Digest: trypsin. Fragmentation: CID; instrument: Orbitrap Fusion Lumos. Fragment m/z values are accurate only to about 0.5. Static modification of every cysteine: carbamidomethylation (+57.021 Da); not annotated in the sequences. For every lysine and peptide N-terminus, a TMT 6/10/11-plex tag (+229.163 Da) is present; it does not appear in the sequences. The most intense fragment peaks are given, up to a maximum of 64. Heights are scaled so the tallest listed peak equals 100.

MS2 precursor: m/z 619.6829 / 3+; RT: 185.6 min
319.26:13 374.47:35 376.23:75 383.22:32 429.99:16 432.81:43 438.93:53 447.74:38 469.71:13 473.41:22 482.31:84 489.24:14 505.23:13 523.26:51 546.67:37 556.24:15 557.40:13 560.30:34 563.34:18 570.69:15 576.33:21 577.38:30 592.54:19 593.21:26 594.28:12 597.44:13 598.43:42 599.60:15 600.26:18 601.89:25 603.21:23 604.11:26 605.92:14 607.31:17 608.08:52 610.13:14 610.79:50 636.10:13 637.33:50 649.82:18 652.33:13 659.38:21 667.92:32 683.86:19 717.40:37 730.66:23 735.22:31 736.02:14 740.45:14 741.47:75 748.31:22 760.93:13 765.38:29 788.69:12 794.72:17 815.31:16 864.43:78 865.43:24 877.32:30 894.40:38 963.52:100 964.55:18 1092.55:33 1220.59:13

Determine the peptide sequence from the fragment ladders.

The uncharged mass of the precursor at m/z 619.6829 (3+) is 1856.027 Da.

y fragments, read from the C-terminus, starting with one water and one proton (19.018):
y1 376.23: +357.21 = K(+229.16)
y2 523.26: +147.03 = perhaps F, or M(+15.99)
y3 637.33: +114.07 = N
y4 765.38: +128.05 = Q
y5 894.40: +129.02 = E
Delta (MH+ - last y): 962.63 = an open gap

b series, N-terminal residue first, counted from a proton (1.007):
b 603.21: +602.20 = an open gap
b 717.40: +114.19 = N
b 864.43: +147.03 = F
b 963.52: +99.09 = V
b 1092.55: +129.03 = E
b 1220.59: +128.04 = Q
The whole peptide (MH+ - H2O) lies 618.43 above the last b ion, matching an open gap

What the steps support is [gap 602.20]NFVEQN[gap 147.03]K; they leave the rest open.

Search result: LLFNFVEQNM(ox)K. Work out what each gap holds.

602.20: (tmt)-LLF, 602.399 by calculation
147.03: M(ox), 147.035 by calculation
Calculated mass 1856.027 Da; observed 1856.027 Da.

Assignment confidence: 0.99
Fragment matches:
y1: 376.23
y2: 523.26
y3: 637.33
y3²⁺: 319.26
y4: 765.38
y4²⁺: 383.22
y5: 894.40
y5²⁺: 447.74
y7²⁺: 570.69
b3: 603.21
b4: 717.40
b5: 864.43
b5²⁺: 432.81
b6: 963.52
b6²⁺: 482.31
b7: 1092.55
b7²⁺: 546.67
b8: 1220.59
b8²⁺: 610.79
b9²⁺: 667.92
b10²⁺: 741.47
y2-H2O: 505.23
y4-NH3: 748.31
b6-H2O²⁺: 473.41
b8-H2O²⁺: 601.89
b5 13C: 865.43
b6 13C: 964.55